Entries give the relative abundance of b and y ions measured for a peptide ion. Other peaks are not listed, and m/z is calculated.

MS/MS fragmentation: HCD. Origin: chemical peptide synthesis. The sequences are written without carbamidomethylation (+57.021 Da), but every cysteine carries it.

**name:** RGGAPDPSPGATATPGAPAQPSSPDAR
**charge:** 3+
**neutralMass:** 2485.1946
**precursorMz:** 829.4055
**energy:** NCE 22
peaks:
175.119 | 6 (y1)
246.156 | 83 (y2)
342.188 | 34 (b4)
365.180 | 88 (y7^2+)
418.206 | 4 (b9^2+)
429.209 | 23 (y8^2+)
446.717 | 24 (b10^2+)
458.236 | 73 (y4)
482.236 | 56 (b11^2+)
513.254 | 402 (y10^2+)
532.760 | 135 (b12^2+)
545.268 | 23 (y5)
548.773 | 35 (y11^2+)
554.268 | 163 (b6)
568.278 | 191 (b13^2+)
618.802 | 710 (b14^2+)
625.810 | 999 (y13^2+)
632.300 | 16 (y6)
651.321 | 5 (b7)
667.328 | 25 (b15^2+)
676.334 | 170 (y14^2+)
695.839 | 66 (b16^2+)
711.852 | 12 (y15^2+)
729.353 | 387 (y7)
731.358 | 277 (b17^2+)
738.353 | 186 (b8)
762.376 | 9 (y16^2+)
779.884 | 25 (b18^2+)
815.403 | 32 (b19^2+)
857.411 | 39 (y8)
874.932 | 39 (y19^2+)
879.432 | 94 (b20^2+)
892.427 | 13 (b10)
927.958 | 4 (b21^2+)
928.448 | 21 (y9)
963.464 | 57 (b11)
966.974 | 15 (y21^2+)
1014.990 | 8 (b23^2+)
1025.501 | 397 (y10)
1064.512 | 28 (b12)
1096.538 | 15 (y11)
1135.549 | 83 (b13)
1153.560 | 49 (y12)
1236.597 | 325 (b14)
1250.612 | 457 (y13)
1351.660 | 56 (y14)
1390.671 | 9 (b16)
1422.697 | 13 (y15)
1461.708 | 111 (b17)
1629.798 | 5 (b19)
1757.857 | 16 (b20)

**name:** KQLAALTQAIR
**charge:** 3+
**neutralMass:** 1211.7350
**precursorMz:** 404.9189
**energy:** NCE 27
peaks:
175.119 | 241 (y1)
180.124 | 7 (y3^2+)
221.145 | 6 (b4^2+)
244.153 | 32 (y4^2+)
257.161 | 51 (b2)
288.203 | 218 (y2)
294.677 | 122 (y5^2+)
359.240 | 878 (y3)
363.729 | 70 (b7^2+)
370.245 | 92 (b3)
441.282 | 144 (b4)
487.299 | 987 (y4)
512.319 | 999 (b5)
588.346 | 741 (y5)
625.403 | 560 (b6)
701.430 | 43 (y6)
726.451 | 45 (b7)
772.468 | 9 (y7)
854.509 | 18 (b8)

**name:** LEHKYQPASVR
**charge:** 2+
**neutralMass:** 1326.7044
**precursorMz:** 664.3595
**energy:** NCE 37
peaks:
175.119 | 264 (y1)
243.134 | 64 (b2)
380.193 | 236 (b3)
474.767 | 84 (y8^2+)
508.288 | 42 (b4)
529.309 | 431 (y5)
543.296 | 269 (y9^2+)
657.368 | 282 (y6)
671.351 | 61 (b5)
820.431 | 999 (y7)
948.526 | 530 (y8)
1085.585 | 108 (y9)

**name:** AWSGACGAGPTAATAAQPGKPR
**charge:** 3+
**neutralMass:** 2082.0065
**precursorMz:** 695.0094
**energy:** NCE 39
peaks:
175.119 | 153 (y1)
258.124 | 344 (b2)
272.172 | 591 (y2)
277.674 | 75 (y5^2+)
345.156 | 43 (b3)
400.267 | 44 (y3)
402.177 | 17 (b4)
457.288 | 89 (y4)
463.264 | 21 (y9^2+)
473.214 | 42 (b5)
554.341 | 999 (y5)
584.825 | 19 (y12^2+)
633.352 | 56 (y13^2+)
661.862 | 75 (y14^2+)
682.399 | 192 (y6)
725.892 | 34 (y16^2+)
753.437 | 344 (y7)
805.907 | 34 (y17^2+)
824.474 | 330 (y8)
925.521 | 448 (y9)
996.559 | 415 (y10)
1067.596 | 211 (y11)
1168.643 | 95 (y12)
1265.696 | 201 (y13)
1322.718 | 239 (y14)
1393.755 | 35 (y15)
1450.776 | 46 (y16)

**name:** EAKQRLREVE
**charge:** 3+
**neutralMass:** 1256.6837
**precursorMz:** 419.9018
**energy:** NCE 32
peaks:
148.060 | 540 (y1)
247.129 | 48 (y2)
401.233 | 175 (y6^2+)
441.767 | 97 (b7^2+)
465.262 | 851 (y7^2+)
506.288 | 95 (b8^2+)
529.309 | 999 (y8^2+)
532.273 | 57 (y4)
555.823 | 130 (b9^2+)
564.828 | 694 (y9^2+)
645.357 | 116 (y5)

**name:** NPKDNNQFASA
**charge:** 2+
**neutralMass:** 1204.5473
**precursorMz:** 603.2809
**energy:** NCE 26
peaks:
177.087 | 999 (y2)
212.103 | 65 (b2)
248.124 | 227 (y3)
340.198 | 46 (b3)
342.159 | 79 (b6^2+)
395.193 | 122 (y4)
406.188 | 882 (b7^2+)
455.225 | 59 (b4)
479.723 | 772 (b8^2+)
515.241 | 540 (b9^2+)
523.251 | 64 (y5)
546.259 | 121 (y10^2+)
558.757 | 275 (b10^2+)
569.268 | 111 (b5)
683.311 | 140 (b6)
811.369 | 905 (b7)
866.364 | 19 (y8)
958.438 | 519 (b8)
994.459 | 55 (y9)
1029.475 | 597 (b9)
1091.512 | 22 (y10)